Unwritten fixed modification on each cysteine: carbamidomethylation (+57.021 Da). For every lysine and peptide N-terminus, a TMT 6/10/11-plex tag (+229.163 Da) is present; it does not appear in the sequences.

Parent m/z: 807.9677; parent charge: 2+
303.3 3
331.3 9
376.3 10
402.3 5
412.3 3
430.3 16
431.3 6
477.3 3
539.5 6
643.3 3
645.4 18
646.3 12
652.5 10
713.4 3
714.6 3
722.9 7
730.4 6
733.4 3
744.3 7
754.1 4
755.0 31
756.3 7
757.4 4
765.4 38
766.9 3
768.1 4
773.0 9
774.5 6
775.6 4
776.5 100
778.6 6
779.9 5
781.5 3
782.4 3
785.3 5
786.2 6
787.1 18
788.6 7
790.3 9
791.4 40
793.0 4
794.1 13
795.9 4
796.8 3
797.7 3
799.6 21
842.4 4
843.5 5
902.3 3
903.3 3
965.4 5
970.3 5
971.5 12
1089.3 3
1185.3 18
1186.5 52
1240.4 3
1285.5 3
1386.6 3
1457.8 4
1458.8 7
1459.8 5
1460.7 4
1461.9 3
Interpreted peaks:
376.3 → y1 +K
477.3 → y2 +T
645.4 → y4 +PA
331.3 → b1 +T
430.3 → b2 +V
713.4 → b4 +PW
842.4 → b5 +E
970.3 → b6 +Q
756.3 → y5-NH3
412.3 → b2-H2O
303.3 → a1
402.3 → a2
431.3 → b2 13C
757.4 → y5-NH3 13C
Top candidate: TVPWEQPATK
P(correct): 99%
Could also be: none
Modified residues: only the fixed ones
Elemental formula: C69[13C]8H121N15[15N]2O20
Error: +1.6 ppm
Backbone bonds with an ion: 7 of 9
Source protein: Protein tweety homolog 3 (TTYH3, Q9C0H2)
Protein positions: 331-340
Species: Homo sapiens
Precursor neutral mass: 1613.921 Da
Order not shown by the fragments: P3-W4, P7-A8

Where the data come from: Species: Homo sapiens. The sample: run type: fraction series; material: hiPSC-derived pancreatic endocrine cells and adult pancreatic islets (mixed in TMT pool); extract: basic pH reversed-phase peptide fraction. Digestion of the proteins employed trypsin. Instrument: Orbitrap Fusion, CID. The fragment scans are low resolution (about ±0.5 m/z).